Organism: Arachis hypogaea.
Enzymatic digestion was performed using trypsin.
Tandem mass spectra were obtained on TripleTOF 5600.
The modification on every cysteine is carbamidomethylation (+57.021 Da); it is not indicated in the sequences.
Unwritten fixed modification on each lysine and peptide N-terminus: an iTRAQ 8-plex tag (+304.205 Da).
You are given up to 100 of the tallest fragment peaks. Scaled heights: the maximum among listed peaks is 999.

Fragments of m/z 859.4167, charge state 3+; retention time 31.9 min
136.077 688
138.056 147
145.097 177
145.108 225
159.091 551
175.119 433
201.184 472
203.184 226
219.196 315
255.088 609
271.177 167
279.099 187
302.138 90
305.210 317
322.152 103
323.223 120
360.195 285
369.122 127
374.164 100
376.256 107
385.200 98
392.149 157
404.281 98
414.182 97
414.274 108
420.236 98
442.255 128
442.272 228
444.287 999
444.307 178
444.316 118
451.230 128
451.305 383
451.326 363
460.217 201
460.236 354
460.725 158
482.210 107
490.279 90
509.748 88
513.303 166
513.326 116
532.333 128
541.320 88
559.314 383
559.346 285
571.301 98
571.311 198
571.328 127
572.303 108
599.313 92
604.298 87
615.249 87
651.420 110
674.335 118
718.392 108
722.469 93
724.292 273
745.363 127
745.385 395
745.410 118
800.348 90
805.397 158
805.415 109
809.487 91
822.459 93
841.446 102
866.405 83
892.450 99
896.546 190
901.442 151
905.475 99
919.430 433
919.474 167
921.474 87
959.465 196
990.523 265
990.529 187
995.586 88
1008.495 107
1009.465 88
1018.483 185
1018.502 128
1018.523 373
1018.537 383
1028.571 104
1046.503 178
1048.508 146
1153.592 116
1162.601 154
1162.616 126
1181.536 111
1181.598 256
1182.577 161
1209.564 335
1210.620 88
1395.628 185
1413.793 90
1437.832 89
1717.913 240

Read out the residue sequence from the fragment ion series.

With m/z 859.4167 and charge 3+, the precursor has a neutral mass of 2575.228 Da.

y series, reading in from the C-terminus, initial value water plus a proton (19.018):
y1 175.119: +156.101 = R
y 444.287: +269.168 = tentatively L/I + R, order unknown
y 559.314: +115.027 = tentatively D
y 674.335: +115.021 = D
y 745.385: +71.050 = A
y 959.465: +214.080 = tentatively D + V, order unknown
y 1046.503: +87.038 = S
y 1209.564: +163.061 = Y
y 1395.628: +186.064 = W
Step from the last y ion to MH+: 1180.61 = an unresolved gap

In the b series, reading runs from the N-terminus and begins at a proton (1.007):
b1 442.272: +441.265 = H with the terminal +304.21
b2 571.311: +129.039 = E
b3 718.392: +147.081 = F
b4 805.415: +87.023 = S
b5 919.474: +114.059 = N
b6 1018.523: +99.049 = V
b7 1181.598: +163.075 = Y

Putting the steps together: HEFSNVYWYS(214.080 Da)AD(115.027 Da)(269.168 Da)R. This is not a full sequence.

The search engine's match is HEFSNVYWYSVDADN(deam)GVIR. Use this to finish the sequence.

214.080 = VD (calculated 214.095)
115.027 = N(deam) (calculated 115.027)
269.168 = GVI (calculated 269.174)
Peptide mass: 2575.229 Da (calculated).

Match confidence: 99%
Fragment ions: y1 = 175.119, y4 = 444.287, y5 = 559.314, y6 = 674.335, y7 = 745.385, y9 = 959.465, y10 = 1046.503, y11 = 1209.564, y12 = 1395.628, b1 = 442.272, b2 = 571.311, b3 = 718.392, b4 = 805.415, b5 = 919.474, b5 2+ = 460.236, b6 = 1018.523, b7 = 1181.598, b14 2+ = 1009.465, y2-NH3 = 271.177, b5-H2O = 901.442, b5-H2O 2+ = 451.230, a1 = 414.274, a6 = 990.529, a7 = 1153.592, Y immonium = 136.077, W immonium = 159.091, whole tag = 305.210